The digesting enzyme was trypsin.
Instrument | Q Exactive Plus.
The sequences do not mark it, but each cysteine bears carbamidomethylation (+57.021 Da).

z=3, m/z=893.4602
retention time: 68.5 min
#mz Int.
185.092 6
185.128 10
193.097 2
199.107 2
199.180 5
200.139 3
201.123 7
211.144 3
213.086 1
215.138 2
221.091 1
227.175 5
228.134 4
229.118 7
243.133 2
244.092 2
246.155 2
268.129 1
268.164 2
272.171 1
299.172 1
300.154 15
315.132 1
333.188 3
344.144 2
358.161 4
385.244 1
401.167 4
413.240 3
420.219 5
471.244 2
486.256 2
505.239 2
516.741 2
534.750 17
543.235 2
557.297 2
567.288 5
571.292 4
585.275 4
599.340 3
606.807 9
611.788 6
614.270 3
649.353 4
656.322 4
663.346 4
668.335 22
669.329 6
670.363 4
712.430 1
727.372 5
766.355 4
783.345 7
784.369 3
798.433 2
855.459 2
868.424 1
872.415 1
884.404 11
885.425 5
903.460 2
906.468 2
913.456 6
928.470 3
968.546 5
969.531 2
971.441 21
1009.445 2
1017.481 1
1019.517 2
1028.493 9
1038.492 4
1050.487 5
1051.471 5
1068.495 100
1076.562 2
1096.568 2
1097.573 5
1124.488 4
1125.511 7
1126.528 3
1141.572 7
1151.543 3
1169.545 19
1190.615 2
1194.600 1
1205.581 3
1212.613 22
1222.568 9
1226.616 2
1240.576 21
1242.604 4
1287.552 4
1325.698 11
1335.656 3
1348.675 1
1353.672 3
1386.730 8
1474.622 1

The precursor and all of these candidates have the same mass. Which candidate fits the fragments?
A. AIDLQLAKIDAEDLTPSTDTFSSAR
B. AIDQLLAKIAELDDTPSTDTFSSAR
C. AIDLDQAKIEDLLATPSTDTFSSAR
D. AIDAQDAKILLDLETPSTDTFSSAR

AIDLDQAKIEDLLATPSTDTFSSAR, option C.

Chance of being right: 99%
Ions assigned: y2 = 246.155, y3 = 333.188, y4 = 420.219, y5 = 567.288, y6 = 668.335, y8 = 884.404, y9 = 971.441, y10 = 1068.495, y10^2+ = 534.750, y11 = 1169.545, y11^2+ = 585.275, y12 = 1240.576, y13 = 1353.672, b2 = 185.128, b3 = 300.154, b4 = 413.240, b6 = 656.322, b7 = 727.372, b8 = 855.459, b9 = 968.546, b10 = 1097.573, b11 = 1212.613, b11^2+ = 606.807, b12 = 1325.698, b12^2+ = 663.346, y10-18 = 1050.487, y10-17 = 1051.471, y11-18 = 1151.543, y12-18 = 1222.568, y12-18^2+ = 611.788, y13-18 = 1335.656, y17-18^2+ = 903.460, b11-18 = 1194.600, a4 = 385.244, internal PS = 185.092, internal TP = 199.107, internal LL-28 = 199.180, internal AK = 200.139, internal ID-28 = 201.123, internal IE-28 = 215.138, internal LL = 227.175, internal ID = 229.118, internal IE = 243.133, internal DQ = 244.092, internal DQA = 315.132, internal DLD = 344.144, internal IED = 358.161, internal PSTD = 401.167, internal IEDL = 471.244, internal KIED = 486.256